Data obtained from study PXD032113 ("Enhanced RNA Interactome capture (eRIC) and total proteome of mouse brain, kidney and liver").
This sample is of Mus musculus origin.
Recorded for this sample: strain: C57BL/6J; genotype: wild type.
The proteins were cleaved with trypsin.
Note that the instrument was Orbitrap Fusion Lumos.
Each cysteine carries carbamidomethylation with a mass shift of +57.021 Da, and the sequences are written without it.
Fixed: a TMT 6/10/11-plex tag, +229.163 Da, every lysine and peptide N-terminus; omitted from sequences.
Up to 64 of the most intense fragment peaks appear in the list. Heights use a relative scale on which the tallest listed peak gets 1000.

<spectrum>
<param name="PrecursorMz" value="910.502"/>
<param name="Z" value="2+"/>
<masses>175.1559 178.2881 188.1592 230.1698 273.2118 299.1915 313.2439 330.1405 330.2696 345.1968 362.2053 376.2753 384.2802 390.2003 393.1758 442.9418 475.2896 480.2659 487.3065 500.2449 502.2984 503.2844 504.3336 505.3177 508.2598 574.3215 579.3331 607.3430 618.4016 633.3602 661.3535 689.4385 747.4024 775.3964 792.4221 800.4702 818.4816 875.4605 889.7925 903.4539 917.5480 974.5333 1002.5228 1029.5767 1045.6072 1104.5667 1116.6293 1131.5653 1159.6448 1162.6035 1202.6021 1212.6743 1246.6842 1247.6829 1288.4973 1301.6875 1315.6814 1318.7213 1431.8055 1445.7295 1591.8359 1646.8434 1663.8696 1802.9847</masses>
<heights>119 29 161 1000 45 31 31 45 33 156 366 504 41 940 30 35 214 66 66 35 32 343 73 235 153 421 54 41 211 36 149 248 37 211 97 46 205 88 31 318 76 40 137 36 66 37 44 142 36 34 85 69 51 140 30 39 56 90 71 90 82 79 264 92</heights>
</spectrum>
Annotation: intact tag at 230.1698; int SNQ at 330.1405; a1 at 362.2053; y1 at 376.2753; b1 at 390.2003; a2 at 475.2896; y2-18 at 487.3065; b2 at 503.2844; y2 at 505.3177; b3 at 574.3215; y3 at 618.4016; a4 at 633.3602; b4 at 661.3535; y4 at 689.4385; a5 at 747.4024; b5 at 775.3964; y5-18 at 800.4702; y5 at 818.4816; a6 at 875.4605; b6 at 903.4539; y6 at 917.5480; a7 at 974.5333; b7 at 1002.5228; y7 at 1045.6072; b8 at 1131.5653; y8 at 1159.6448; b9 at 1202.6021; y9 at 1246.6842; b10 at 1315.6814
Peptide matches: {"CIASNQVEALEK": "confident, 99%"}
Modifications: only the fixed ones
Calculated monoisotopic mass: 1818.9915 Da
Backbone bonds with an ion: 11 of 11
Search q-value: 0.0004
Protein match: Leucine-rich PPR motif-containing protein, mitochondrial (Lrpprc, Q6PB66)
Measured neutral mass: 1818.989 Da
Residues whose order the peaks leave open: none